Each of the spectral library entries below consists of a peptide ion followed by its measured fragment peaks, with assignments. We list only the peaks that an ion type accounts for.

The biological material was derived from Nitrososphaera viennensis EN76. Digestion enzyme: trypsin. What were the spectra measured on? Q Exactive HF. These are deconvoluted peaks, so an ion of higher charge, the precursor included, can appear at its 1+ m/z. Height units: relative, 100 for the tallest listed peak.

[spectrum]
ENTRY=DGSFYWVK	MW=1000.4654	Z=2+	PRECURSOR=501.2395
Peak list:
* 72.08 19 imm. V
* 84.08 16 imm. K-NH3
* 88.04 40 a1+
* 120.08 80 imm. F
* 129.10 27 y1-H2O+
* 130.09 32 y1-NH3+
* 136.08 68 imm. Y
* 145.06 48 a2+
* 147.11 70 y1+
* 159.09 31 imm. W
* 173.06 52 b2+
* 232.09 9 a3+
* 242.08 16 b3-H2O+
* 246.18 49 y2+
* 260.09 19 b3+
* 311.14 13 internal-FY
* 350.15 24 internal-YW
* 398.17 15 internal-SFY
* 432.26 68 y3+
* 497.22 12 internal-FYW
* 584.25 9 internal-SFYW
* 595.32 100 y4+
* 742.39 56 y5+
* 829.42 19 y6+
Estimated probability: 0.99

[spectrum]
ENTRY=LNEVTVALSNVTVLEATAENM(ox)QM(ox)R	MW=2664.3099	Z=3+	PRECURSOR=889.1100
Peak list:
* 201.12 20 internal-VT
* 228.13 58 b2+
* 244.09 19 internal-NE
* 357.18 97 b3+
* 450.21 20 y3+
* 456.25 23 b4+
* 539.28 26 b5-H2O+
* 647.29 32 y5-CH4SO+
* 656.36 29 b6+
* 709.38 23 b7-H2O+
* 711.29 40 y5+
* 776.33 73 y6-CH4SO+
* 840.33 92 y6+
* 847.37 60 y7-CH4SO+
* 911.37 74 y7+
* 948.42 78 y8-CH4SO+
* 1012.42 88 y8+
* 1019.45 68 y9-CH4SO+
* 1083.46 100 y9+
* 1148.49 54 y10-CH4SO+
* 1212.50 78 y10+
* 1223.66 38 b12-H2O+
* 1261.59 39 y11-CH4SO+
* 1325.58 78 y11+
Estimated probability: 0.99

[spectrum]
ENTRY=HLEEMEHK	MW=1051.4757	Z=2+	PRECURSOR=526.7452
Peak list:
* 84.08 17 imm. K-NH3
* 86.10 5 imm. L/I
* 110.07 100 imm. H
* 129.10 16 y1-H2O+
* 130.09 8 y1-NH3+
* 147.11 12 y1+
* 223.16 35 a2+
* 249.10 4 internal-EH-H2O
* 251.15 38 b2+
* 266.16 12 y2-H2O+
* 267.11 4 internal-EH
* 284.17 19 y2+
* 362.18 7 b3-H2O+
* 380.19 5 b3+
* 453.69 4 b7++
* 509.24 8 b4+
* 517.74 16 p-H2O++
* 640.28 6 b5+
* 741.32 4 a6+
* 769.32 28 b6+
* 784.33 7 y6-H2O+
* 802.34 25 y6+
* 897.41 4 y7-H2O+
* 906.37 4 b7+
* 915.42 24 y7+
Estimated probability: 0.99

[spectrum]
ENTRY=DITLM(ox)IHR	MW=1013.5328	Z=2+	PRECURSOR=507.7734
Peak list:
* 86.10 57 imm. L/I
* 175.12 18 y1+
* 201.12 100 a2+
* 229.12 24 b2+
* 312.16 9 b3-H2O+
* 312.18 10 y2+
* 330.17 9 b3+
* 425.26 12 y3+
* 572.30 26 y4+
* 621.38 15 y5-CH4SO+
* 685.38 24 y5+
* 722.43 53 y6-CH4SO+
* 786.43 59 y6+
* 1014.54 11 p+
Estimated probability: 0.99

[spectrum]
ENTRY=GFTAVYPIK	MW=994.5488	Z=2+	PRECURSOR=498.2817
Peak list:
* 70.07 57 imm. P
* 72.08 11 imm. V
* 74.06 19 imm. T
* 84.08 12 imm. K-NH3
* 86.10 30 imm. L/I
* 120.08 56 imm. F
* 129.10 17 y1-H2O+
* 130.09 17 y1-NH3+
* 136.08 9 imm. Y
* 145.10 15 internal-TA-CO
* 147.11 37 y1+
* 173.09 10 internal-TA
* 177.10 100 a2+
* 183.15 10 internal-PI-CO
* 205.10 27 b2+
* 211.14 11 internal-PI
* 272.16 9 internal-TAV
* 288.13 10 b3-H2O+
* 306.14 10 b3+
* 357.25 75 y3+
* 359.17 10 b4-H2O+
* 520.31 47 y4+
* 619.38 33 y5+
* 621.30 15 b6-H2O+
* 690.42 38 y6+
* 791.46 35 y7+
Estimated probability: 0.99